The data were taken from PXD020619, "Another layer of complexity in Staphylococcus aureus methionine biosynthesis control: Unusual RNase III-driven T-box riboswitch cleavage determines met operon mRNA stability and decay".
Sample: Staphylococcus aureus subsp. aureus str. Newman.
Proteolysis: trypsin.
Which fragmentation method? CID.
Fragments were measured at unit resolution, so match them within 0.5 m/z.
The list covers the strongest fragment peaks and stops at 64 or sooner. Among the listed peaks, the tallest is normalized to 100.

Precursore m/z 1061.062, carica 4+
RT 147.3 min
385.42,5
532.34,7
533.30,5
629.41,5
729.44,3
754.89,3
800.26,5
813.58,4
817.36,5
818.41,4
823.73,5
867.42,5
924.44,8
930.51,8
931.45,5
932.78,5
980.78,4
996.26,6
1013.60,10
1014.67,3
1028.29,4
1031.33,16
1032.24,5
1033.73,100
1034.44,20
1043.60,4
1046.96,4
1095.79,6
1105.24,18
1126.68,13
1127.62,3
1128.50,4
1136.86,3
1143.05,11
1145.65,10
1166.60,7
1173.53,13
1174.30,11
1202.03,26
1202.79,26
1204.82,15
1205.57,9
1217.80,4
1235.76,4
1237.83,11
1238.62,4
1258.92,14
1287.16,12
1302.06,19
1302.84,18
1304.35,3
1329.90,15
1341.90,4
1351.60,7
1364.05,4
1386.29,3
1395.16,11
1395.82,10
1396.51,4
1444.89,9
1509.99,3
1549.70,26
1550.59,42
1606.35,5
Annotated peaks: y5 629.41, y14++ 754.89, b7-NH3 800.26, y7 813.58, b7 817.36, b8 930.51, b8 isotope 931.45, b9-H2O 1013.60, b9-H2O isotope 1014.67, b9 1031.33, b9 isotope 1032.24, b10-H2O 1126.68, y22++ 1173.53, y23++ 1202.03, y25++ 1302.06, y27++ 1395.16, y30++ 1549.70
Hits:
  (+57.02)-AQQFVDALTLPLVSVSLGGVETILSHPATMSHAALPEEVR (35%)